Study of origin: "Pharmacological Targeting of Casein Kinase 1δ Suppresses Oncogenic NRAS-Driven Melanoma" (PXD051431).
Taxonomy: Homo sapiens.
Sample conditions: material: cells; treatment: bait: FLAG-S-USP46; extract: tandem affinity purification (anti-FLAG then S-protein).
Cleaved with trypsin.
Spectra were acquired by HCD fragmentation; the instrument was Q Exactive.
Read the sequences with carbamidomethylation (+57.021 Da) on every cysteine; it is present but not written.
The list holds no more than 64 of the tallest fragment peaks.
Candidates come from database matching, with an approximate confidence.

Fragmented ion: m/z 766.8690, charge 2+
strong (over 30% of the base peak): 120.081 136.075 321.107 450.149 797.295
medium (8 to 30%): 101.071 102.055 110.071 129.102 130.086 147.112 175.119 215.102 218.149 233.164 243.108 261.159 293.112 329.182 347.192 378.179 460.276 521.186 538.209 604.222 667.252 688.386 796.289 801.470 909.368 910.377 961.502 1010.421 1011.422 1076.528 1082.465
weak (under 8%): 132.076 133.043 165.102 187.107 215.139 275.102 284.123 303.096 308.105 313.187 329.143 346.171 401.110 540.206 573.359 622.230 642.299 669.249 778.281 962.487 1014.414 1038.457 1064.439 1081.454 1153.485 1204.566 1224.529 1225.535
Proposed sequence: VDNQDCIDLIEAK
Estimated confidence: 0.99
Formula: C63H105N17O25S
Precursor error: +3.0 ppm
Share of listed intensity explained: 26%
Bond coverage: 11 of 12
Protein match: Unconventional myosin-VI (MYO6, Q9UM54)
Residues: 509-521
Species: Homo sapiens
Cleavage: one end was not made by the enzyme
Order not fixed by the main ion series: V1-D2
Explained peaks:
147.112	y1
218.149	y2
347.192	y3
460.276	y4
573.359	y5
688.386	y6
801.470	y7
961.502	y8
1076.528	y9
215.102	b2
329.143	b3
129.102	y1-H2O
130.086	y1-NH3
329.182	y3-H2O
187.107	a2
101.071	imm Q
102.055	imm E
133.043	imm C(cam)